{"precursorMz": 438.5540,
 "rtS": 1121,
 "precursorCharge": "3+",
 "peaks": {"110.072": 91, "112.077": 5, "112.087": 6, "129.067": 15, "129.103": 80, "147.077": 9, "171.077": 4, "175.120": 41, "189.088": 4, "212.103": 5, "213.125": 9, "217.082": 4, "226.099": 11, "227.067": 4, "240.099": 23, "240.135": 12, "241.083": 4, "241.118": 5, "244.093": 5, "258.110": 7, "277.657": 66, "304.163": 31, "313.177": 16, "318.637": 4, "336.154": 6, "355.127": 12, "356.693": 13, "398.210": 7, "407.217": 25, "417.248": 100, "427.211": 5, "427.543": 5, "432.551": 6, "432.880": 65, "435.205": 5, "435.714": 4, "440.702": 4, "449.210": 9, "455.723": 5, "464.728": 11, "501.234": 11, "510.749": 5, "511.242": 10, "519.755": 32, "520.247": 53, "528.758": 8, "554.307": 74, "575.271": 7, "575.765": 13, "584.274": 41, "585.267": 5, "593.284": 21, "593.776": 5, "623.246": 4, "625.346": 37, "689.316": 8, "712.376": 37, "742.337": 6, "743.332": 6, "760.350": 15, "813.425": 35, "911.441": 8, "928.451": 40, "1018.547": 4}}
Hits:
1) KEQDTSAHLER, 99%
Molecular formula: C53H88N18O21 | Calculated monoisotopic mass: 1312.6371 Da | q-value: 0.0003 | Observed mass: 1312.640 Da | Residues whose order the peaks leave open: none
Peak identities:
ion	m/z
y1	175.120
y2	304.163
y3	417.248
y4	554.307
y4²⁺	277.657
y5	625.346
y5²⁺	313.177
y6	712.376
y6²⁺	356.693
y7	813.425
y7²⁺	407.217
y8	928.451
y8²⁺	464.728
y9²⁺	528.758
y10²⁺	593.284
b4	501.234
b6	689.316
b7	760.350
b8²⁺	449.210
y7-H2O²⁺	398.210
y8-H2O²⁺	455.723
y9-H2O²⁺	519.755
y9-NH3²⁺	520.247
b2-H2O	240.135
b2-NH3	241.118
b5-H2O	584.274
b6-H2O²⁺	336.154
b7-H2O	742.337
b7-NH3	743.332
b8-NH3²⁺	440.702
precursor-H2O³⁺	432.551
precursor-NH3³⁺	432.880
int. TS-H2O	171.077
int. TS	189.088
int. DT	217.082
int. EQ-H2O	240.099
int. QD	244.093
int. EQ	258.110
imm H	110.072
imm R-NH3	112.087

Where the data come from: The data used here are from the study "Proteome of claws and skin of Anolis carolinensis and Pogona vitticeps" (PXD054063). Species listed for the study: Anolis carolinensis and Pogona vitticeps. Sample details: material: back skin. Protease for the digest: trypsin. The instrument was Orbitrap Exploris 480, and the fragmentation method was HCD.